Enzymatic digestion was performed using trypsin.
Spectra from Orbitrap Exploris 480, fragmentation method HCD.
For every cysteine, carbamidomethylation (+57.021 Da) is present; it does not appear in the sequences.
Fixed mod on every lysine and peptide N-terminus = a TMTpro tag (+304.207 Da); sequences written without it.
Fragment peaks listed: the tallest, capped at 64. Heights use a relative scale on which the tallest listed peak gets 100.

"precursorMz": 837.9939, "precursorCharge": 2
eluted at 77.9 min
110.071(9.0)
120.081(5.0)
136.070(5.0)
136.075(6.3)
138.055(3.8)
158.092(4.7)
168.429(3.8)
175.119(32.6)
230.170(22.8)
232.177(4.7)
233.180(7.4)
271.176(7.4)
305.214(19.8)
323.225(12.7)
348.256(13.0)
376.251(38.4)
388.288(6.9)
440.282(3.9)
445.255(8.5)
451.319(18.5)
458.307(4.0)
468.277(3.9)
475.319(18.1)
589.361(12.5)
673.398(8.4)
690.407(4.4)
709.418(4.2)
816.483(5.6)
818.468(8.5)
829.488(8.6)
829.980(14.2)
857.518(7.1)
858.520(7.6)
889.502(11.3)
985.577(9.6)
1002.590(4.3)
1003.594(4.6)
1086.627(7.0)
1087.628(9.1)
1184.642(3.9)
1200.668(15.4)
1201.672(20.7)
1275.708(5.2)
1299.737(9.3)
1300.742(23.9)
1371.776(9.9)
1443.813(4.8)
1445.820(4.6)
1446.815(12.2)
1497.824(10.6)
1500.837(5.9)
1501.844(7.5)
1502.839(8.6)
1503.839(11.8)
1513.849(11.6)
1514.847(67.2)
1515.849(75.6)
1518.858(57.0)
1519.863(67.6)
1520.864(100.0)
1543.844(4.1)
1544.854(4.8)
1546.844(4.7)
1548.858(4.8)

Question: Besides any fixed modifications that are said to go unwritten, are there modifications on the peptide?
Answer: No modifications to list.

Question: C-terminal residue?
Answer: That is arginine (R).

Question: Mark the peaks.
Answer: 158.09 -> y1-NH3, 175.12 -> y1, 271.18 -> y2-NH3, 305.21 -> tag ion, 348.26 -> a1, 376.25 -> b1, 458.31 -> y4, 475.32 -> b2, 589.36 -> b3, 673.40 -> y7, 690.41 -> b4, 818.47 -> b5, 857.52 -> y9, 858.52 -> y9 iso1, 889.50 -> b6, 985.58 -> y10, 1002.59 -> b7, 1003.59 -> b7 iso1, 1086.63 -> y11, 1087.63 -> y11 iso1, 1200.67 -> y12, 1201.67 -> y12 iso1, 1299.74 -> y13

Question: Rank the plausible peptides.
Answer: AVNTQALSGAGILR (prob. 99%)

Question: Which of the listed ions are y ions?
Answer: y1, y4, y7, y9, y10, y11, y12 and y13.

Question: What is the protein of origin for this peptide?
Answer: Sorting nexin-2 (SNX2, O60749), residues 270 to 283.